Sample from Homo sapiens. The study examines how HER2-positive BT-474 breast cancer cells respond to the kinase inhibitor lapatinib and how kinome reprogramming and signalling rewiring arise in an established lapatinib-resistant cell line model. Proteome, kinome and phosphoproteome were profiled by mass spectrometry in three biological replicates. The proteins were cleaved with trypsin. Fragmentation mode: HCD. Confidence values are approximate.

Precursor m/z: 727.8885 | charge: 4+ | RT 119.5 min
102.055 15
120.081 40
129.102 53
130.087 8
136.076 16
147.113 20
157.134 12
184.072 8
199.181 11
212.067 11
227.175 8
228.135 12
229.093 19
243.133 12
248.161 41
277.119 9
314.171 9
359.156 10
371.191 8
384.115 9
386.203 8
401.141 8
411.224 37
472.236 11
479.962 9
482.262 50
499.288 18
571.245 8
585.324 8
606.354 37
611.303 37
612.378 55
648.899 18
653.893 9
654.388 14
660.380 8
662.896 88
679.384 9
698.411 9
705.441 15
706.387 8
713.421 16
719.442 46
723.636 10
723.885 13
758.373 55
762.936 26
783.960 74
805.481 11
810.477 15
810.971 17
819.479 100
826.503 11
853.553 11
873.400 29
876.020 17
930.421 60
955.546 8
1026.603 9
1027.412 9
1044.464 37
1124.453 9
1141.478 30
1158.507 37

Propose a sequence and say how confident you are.
KQEIIKITEQLIEAINNGDFEAYTK - 0.99

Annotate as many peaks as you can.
{"147.113": "y1", "248.161": "y2", "411.224": "y3", "482.262": "y4", "611.303": "y5", "758.373": "y6", "873.400": "y7", "930.421": "y8", "1044.464": "y9", "1158.507": "y10", "386.203": "b3", "499.288": "b4", "612.378": "b5", "853.553": "b7", "606.354": "b10^2", "662.896": "b11^2", "719.442": "b12^2", "479.962": "b12^3", "783.960": "b13^2", "819.479": "b14^2", "876.020": "b15^2", "660.380": "b17^3", "679.384": "b18^3", "129.102": "y1-H2O", "130.087": "y1-NH3", "1141.478": "y10-NH3", "571.245": "y10-NH3^2", "120.081": "b2-H2O^2", "653.893": "b11-H2O^2", "654.388": "b11-NH3^2", "810.477": "b14-H2O^2", "810.971": "b14-NH3^2", "723.636": "p-NH3^4", "199.181": "internal II-CO", "227.175": "internal II", "228.135": "internal IN", "229.093": "internal NN", "243.133": "internal EI", "277.119": "internal FE", "314.171": "internal IEA", "359.156": "internal TEQ", "371.191": "internal QEI", "401.141": "internal NNGD", "102.055": "immonium E", "136.076": "immonium Y", "723.885": "p-NH3^4 isotope"}